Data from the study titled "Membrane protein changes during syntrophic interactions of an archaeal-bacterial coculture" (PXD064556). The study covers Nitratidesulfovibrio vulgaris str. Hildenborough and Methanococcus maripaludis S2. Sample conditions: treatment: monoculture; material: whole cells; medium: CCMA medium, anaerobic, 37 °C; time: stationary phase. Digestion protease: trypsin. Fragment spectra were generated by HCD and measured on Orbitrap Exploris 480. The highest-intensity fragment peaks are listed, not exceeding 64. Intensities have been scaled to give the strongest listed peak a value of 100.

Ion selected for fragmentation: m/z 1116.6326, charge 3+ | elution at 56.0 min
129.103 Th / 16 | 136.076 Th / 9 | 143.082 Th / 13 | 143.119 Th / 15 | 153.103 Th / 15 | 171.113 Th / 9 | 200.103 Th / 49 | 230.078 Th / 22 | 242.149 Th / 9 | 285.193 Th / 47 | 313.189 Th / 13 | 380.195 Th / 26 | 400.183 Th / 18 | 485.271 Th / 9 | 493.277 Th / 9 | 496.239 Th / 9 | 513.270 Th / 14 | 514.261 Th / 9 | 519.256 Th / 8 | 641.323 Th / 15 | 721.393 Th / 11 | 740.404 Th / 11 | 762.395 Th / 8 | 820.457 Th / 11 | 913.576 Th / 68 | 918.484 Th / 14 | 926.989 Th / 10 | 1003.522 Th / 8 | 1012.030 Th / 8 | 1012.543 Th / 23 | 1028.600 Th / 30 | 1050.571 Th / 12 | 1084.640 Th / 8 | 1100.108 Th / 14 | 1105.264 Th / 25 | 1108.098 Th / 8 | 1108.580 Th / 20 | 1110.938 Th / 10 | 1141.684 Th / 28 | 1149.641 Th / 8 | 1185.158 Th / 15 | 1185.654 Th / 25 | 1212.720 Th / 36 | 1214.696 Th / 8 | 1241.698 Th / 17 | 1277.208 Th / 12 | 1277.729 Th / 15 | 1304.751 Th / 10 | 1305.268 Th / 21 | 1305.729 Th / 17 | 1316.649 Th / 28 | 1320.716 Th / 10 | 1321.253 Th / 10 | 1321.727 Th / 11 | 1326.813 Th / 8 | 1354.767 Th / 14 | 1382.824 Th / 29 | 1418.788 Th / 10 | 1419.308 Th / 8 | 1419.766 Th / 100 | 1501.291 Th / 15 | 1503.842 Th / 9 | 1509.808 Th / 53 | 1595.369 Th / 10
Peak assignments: {"y8": 913.576, "y11": 1212.720, "y9": 1028.600, "y13": 1382.824, "y10": 1141.684, "b2": 230.078, "b4": 400.183, "y1-H2O": 129.103, "b6": 641.323, "b5": 513.270, "b17-NH3^2+": 918.484, "b7": 740.404, "prec-NH3^3+": 1110.938, "b17^2+": 926.989, "y24^2+": 1304.751, "int. GIA": 242.149, "a5": 485.271, "b5-NH3": 496.239, "b19^2+": 1012.030, "b14^2+": 762.395, "b19-NH3^2+": 1003.522}
Potential peptides:
1. DNIGLQVGLNLEKEVETLGIALDPSLEVIKK, probability 90%
Modifications: none; Molecular formula: C149H255N37O49; Theoretical neutral mass: 3346.8599 Da; Intensity explained: 33%; Protein's organism: Methanococcus maripaludis